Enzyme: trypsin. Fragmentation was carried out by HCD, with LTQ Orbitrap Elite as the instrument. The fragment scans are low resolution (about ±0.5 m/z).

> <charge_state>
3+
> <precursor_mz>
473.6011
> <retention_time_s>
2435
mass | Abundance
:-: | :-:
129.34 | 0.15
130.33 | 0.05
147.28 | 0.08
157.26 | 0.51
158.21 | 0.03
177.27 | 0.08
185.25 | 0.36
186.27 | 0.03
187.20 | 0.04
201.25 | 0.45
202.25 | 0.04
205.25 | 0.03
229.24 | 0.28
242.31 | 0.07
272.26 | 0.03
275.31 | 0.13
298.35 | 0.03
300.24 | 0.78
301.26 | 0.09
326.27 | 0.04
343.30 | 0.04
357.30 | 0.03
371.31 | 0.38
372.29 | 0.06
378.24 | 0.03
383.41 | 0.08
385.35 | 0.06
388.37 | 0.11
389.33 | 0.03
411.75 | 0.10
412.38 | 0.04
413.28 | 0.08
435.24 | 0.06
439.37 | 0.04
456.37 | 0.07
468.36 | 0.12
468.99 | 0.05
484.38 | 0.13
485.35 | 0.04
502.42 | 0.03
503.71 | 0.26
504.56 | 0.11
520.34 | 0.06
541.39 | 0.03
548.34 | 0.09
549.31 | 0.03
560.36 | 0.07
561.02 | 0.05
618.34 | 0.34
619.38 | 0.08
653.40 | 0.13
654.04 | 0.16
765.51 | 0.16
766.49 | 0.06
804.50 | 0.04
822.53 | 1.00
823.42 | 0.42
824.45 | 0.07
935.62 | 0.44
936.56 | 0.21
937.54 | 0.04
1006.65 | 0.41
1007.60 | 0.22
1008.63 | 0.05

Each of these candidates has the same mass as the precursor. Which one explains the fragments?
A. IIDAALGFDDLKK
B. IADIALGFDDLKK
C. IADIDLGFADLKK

IADIALGFDDLKK (B).

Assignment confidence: 0.99
Peak annotations: {"y1": 147.28, "a2": 157.26, "b2": 185.25, "a3": 272.26, "y2": 275.31, "b3": 300.24, "y3-NH3": 371.31, "y3-NH3 iso1": 372.29, "y6^2": 383.41, "a4": 385.35, "y3": 388.37, "y3 iso1": 389.33, "y7^2": 411.75, "b4": 413.28, "a5": 456.37, "y8^2": 468.36, "b5": 484.38, "y9^2": 503.71, "y10^2": 560.36, "y5": 618.34, "y5 iso1": 619.38, "y12^2": 653.40, "y6": 765.51, "y6 iso1": 766.49, "y7-H2O": 804.50, "y7": 822.53, "y7 iso1": 823.42, "y8": 935.62, "y8 iso1": 936.56, "y9": 1006.65, "y9 iso1": 1007.60}